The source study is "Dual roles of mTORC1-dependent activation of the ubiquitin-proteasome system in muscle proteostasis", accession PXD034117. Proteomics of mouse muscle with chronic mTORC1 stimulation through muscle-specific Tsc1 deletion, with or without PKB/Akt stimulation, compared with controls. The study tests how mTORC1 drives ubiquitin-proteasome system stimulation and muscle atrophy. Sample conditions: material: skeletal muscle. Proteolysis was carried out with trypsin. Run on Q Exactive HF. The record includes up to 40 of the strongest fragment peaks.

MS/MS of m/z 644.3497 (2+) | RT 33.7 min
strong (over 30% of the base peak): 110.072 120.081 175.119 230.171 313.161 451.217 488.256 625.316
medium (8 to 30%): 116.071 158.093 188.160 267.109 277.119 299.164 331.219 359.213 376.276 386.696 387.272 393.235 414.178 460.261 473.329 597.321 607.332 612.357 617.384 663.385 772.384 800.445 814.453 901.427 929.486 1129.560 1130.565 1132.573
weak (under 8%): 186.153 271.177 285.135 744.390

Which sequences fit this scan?
(tmt)-EEHFEVLR
Confidence: 99%

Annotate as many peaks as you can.
175.119 [y1], 387.272 [y3], 663.385 [y5], 800.445 [y6], 929.486 [y7], 359.213 [b1], 488.256 [b2], 625.316 [b3], 772.384 [b4], 386.696 [b4^2], 901.427 [b5], 451.217 [b5^2], 158.093 [y1-17], 271.177 [y2-17], 331.219 [a1], 460.261 [a2], 597.321 [a3], 744.390 [a4], 267.109 [internal EH], 277.119 [internal FE], 285.135 [internal HF], 414.178 [internal EHF], 110.072 [immonium H], 120.081 [immonium F], 230.171 [whole tag]

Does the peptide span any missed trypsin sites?
No, none.

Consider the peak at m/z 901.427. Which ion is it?
Ion b5 is the peak at m/z 901.427: the first 5 residues (EEHFE), charge 1+.